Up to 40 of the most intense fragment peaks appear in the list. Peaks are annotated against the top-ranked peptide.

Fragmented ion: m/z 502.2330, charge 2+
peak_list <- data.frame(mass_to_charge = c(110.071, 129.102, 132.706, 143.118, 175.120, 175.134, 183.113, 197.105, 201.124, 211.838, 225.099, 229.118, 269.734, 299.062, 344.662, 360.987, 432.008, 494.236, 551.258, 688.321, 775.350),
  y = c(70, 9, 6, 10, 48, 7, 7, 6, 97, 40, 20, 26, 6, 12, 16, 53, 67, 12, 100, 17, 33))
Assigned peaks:
175.120,y1
494.236,y4
551.258,y5
688.321,y6
344.662,y6(2+)
775.350,y7
229.118,b2
201.124,a2
197.105,int. SH-28
225.099,int. SH
110.071,imm. H
Peptide matches: {"DLSHGFGDR": "99%"}
Formula: C42H62N14O15 | Calculated mass: 1002.4519 Da | Precursor mass error: -0.5 ppm | Backbone bonds with an ion: 5 of 8 | Source protein: Uncharacterized ABC transporter ATP-binding protein YfmM (yfmM, O34512) | Location: 8-16 | Precursor neutral mass: 1002.451 Da | Stretches of unproven order: D1-L2, F6-D8

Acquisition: Taxonomy: Bacillus subtilis subsp. subtilis str. 168. Sample details: strain: 168. Enzymatic digestion was performed using trypsin. Instrument of acquisition: Q Exactive.